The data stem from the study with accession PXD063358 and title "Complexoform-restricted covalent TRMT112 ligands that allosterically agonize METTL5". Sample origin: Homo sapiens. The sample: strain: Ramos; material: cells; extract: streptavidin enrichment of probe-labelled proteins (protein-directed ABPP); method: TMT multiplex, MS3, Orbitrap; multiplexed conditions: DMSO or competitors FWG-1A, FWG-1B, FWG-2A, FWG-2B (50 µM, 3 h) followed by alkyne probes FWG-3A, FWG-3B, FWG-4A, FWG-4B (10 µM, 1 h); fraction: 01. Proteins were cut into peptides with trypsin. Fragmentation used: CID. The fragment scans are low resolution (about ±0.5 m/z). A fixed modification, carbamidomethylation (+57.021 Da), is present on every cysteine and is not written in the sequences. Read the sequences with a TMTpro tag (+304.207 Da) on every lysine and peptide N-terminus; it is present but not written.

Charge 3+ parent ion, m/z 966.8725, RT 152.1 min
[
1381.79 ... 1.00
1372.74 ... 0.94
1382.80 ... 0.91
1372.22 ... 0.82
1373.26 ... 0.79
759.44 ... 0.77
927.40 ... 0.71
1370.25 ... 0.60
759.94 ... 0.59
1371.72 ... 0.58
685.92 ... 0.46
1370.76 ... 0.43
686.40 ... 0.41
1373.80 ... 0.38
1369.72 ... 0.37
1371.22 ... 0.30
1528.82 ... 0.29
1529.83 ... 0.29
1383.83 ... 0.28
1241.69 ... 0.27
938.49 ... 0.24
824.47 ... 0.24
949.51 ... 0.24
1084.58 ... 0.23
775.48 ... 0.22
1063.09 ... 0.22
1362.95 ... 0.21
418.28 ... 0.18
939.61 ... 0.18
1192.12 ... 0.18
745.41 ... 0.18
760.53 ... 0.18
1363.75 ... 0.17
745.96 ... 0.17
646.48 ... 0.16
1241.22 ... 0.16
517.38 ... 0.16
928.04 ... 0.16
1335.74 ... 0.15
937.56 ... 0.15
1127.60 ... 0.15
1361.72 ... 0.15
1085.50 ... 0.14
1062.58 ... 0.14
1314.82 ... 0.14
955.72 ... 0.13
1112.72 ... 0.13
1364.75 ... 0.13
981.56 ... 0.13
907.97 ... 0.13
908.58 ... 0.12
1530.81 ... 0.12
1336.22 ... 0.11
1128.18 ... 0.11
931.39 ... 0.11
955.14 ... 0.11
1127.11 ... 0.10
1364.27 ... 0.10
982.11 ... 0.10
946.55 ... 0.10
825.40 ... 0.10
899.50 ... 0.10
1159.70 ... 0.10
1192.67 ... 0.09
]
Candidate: LVEEYKFPSLFINQFYPR
Confidence: near certain, 99%
Competing matches: n/a
Theoretical neutral mass: 2897.5977 Da | Precursor mass error: -0.7 ppm | Matched intensity: 40% | Observed mass: 2897.596 Da
Marked peaks:
[
1381.79 ... 1.00 y11
1372.74 ... 0.94 ?
1382.80 ... 0.91 y11 iso1
1372.22 ... 0.82 ?
1373.26 ... 0.79 ?
759.44 ... 0.77 b7(2+)
927.40 ... 0.71 ?
1370.25 ... 0.60 ?
759.94 ... 0.59 ?
1371.72 ... 0.58 ?
685.92 ... 0.46 b6(2+)
1370.76 ... 0.43 b6
686.40 ... 0.41 ?
1373.80 ... 0.38 ?
1369.72 ... 0.37 ?
1371.22 ... 0.30 ?
1528.82 ... 0.29 y12
1529.83 ... 0.29 y12 iso1
1383.83 ... 0.28 ?
1241.69 ... 0.27 ?
938.49 ... 0.24 b5
824.47 ... 0.24 y6
949.51 ... 0.24 ?
1084.58 ... 0.23 y8
775.48 ... 0.22 b4
1063.09 ... 0.22 ?
1362.95 ... 0.21 b17(2+)
418.28 ... 0.18 b1
939.61 ... 0.18 b5 iso1
1192.12 ... 0.18 y16(2+)
745.41 ... 0.18 ?
760.53 ... 0.18 ?
1363.75 ... 0.17 ?
745.96 ... 0.17 ?
646.48 ... 0.16 b3
1241.22 ... 0.16 y17(2+)
517.38 ... 0.16 b2
928.04 ... 0.16 ?
1335.74 ... 0.15 ?
937.56 ... 0.15 y7
1127.60 ... 0.15 y15(2+)
1361.72 ... 0.15 ?
1085.50 ... 0.14 y8 iso1
1062.58 ... 0.14 y14(2+)
1314.82 ... 0.14 ?
955.72 ... 0.13 ?
1112.72 ... 0.13 ?
1364.75 ... 0.13 ?
981.56 ... 0.13 ?
907.97 ... 0.13 b10(2+)
908.58 ... 0.12 ?
1530.81 ... 0.12 ?
1336.22 ... 0.11 ?
1128.18 ... 0.11 ?
931.39 ... 0.11 ?
955.14 ... 0.11 ?
1127.11 ... 0.10 ?
1364.27 ... 0.10 ?
982.11 ... 0.10 ?
946.55 ... 0.10 ?
825.40 ... 0.10 y6 iso1
899.50 ... 0.10 ?
1159.70 ... 0.10 ?
1192.67 ... 0.09 ?
]